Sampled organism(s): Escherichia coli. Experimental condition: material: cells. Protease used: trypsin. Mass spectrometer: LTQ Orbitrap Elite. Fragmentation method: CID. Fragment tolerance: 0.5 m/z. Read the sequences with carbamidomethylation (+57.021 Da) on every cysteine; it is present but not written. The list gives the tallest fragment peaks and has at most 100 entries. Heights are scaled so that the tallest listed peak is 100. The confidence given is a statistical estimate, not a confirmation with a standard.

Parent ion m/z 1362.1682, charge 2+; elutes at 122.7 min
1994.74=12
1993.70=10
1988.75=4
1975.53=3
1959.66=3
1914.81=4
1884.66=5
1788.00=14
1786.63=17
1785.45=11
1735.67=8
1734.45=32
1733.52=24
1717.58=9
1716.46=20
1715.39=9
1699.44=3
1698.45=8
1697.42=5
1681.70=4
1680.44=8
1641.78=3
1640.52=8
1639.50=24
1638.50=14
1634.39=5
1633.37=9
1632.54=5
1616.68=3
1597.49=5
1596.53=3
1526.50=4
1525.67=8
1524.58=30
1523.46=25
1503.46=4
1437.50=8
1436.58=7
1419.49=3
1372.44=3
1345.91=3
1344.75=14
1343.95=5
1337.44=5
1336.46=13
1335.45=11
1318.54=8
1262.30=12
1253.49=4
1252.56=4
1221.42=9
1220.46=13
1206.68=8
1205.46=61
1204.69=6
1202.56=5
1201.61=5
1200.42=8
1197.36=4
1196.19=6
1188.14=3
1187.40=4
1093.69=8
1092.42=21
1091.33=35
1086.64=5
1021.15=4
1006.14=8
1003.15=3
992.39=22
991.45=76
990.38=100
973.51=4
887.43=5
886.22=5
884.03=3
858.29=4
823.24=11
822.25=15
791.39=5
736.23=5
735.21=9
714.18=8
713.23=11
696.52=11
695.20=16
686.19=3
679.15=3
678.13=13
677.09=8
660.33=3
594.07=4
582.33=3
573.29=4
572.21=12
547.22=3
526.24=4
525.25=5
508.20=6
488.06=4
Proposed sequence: SLNPLSTPQFDSTDETPASYNLAVR
Estimated confidence: almost certain, 99%
Could also be: none
Error: +4.9 ppm
Explained intensity: 60%
Backbone bonds with an ion: 15 of 24
Taxon: Escherichia coli
Residues the ladder does not order: S1-L2, P4-L5, S6-T7, P8-Q9, P17-A18, N21-R25
Fragment annotation: 990.38 is y9; 991.45 is y9 M+1; 1205.46 is y22 2+; 1091.33 is y10; 1734.45 is b16 M+1; 1523.46 is y14; 1733.52 is b16; 1092.42 is y10 M+1; 1716.46 is b16-NH3; 695.20 is b7-H2O; 822.25 is y7; 1638.50 is y15; 1220.46 is y11; 1994.74 is y18-NH3 M+1; 1262.30 is y23 2+; 572.21 is y5; 1335.45 is y12; 1785.45 is y16; 713.23 is b7; 1993.70 is y18-NH3; 1717.58 is b16-NH3 M+1; 1221.42 is y11 M+1; 735.21 is y6; 1318.54 is y24 2+ or y12-NH3; 1200.42 is b11; 1006.14 is y18 2+; 1436.58 is y13; 508.20 is b5-NH3; 1201.61 is b11 M+1; 1632.54 is b15; 736.23 is y6 M+1; 525.25 is b5; 1884.66 is b18-NH3; 1503.46 is b14; 573.29 is y5 M+1; 1988.75 is b19; 594.07 is b6-H2O; 1419.49 is y13-NH3